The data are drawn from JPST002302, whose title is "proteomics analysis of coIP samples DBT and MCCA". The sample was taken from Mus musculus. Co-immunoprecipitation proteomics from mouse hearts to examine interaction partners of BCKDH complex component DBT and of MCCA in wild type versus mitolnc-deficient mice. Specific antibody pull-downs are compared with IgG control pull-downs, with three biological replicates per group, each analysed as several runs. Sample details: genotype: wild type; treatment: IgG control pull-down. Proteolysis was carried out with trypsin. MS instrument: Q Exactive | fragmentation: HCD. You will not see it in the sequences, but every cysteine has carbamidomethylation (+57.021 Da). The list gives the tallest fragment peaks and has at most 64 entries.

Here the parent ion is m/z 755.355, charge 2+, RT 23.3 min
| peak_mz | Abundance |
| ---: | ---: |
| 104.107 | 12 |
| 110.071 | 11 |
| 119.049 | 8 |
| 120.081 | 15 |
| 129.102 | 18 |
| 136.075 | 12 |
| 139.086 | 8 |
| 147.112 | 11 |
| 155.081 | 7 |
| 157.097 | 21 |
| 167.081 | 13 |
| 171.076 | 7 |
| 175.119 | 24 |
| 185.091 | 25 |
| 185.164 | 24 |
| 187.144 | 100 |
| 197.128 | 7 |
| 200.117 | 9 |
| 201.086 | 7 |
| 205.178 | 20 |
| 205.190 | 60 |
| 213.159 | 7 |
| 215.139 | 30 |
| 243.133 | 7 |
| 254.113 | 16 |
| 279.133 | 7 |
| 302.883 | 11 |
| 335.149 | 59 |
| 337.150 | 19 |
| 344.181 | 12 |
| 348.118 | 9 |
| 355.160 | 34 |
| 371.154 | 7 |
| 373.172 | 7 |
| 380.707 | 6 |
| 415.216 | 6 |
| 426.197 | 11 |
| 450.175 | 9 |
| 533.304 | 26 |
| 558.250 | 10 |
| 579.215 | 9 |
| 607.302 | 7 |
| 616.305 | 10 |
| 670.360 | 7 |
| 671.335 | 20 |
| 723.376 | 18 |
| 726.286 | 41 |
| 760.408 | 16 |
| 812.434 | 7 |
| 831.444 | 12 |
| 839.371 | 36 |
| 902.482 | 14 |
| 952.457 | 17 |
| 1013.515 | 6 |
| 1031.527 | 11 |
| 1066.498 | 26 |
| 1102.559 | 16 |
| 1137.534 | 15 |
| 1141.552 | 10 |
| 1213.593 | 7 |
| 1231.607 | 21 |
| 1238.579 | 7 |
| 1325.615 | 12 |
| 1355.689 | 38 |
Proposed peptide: [Delta:H(2)C(2)]-ASSTANLIFEDCR - 85%
Modifications: an acetaldehyde adduct on the N-terminus; Theoretical neutral mass: 1508.6929 Da; Share of listed intensity explained: 39%; Backbone bonds with an ion: 11 of 12; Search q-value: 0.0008; Organism: Mus musculus; Measured neutral mass: 1508.695 Da; Residues the ladder does not order: A1-S2
Fragment matches: Imm-F = 120.081; a2 = 157.097; b2-H2O = 167.081; y1 = 175.119; b2 = 185.091; b3-H2O = 254.113; y2 = 335.149; b4-H2O = 355.160; b4 = 373.172; b5-H2O = 426.197; y3 = 450.175; b6 = 558.250; y4 = 579.215; b7 = 671.335; y5 = 726.286; y6 = 839.371; y7 = 952.457; y8 = 1066.498; y9 = 1137.534; y10 = 1238.579; y11 = 1325.615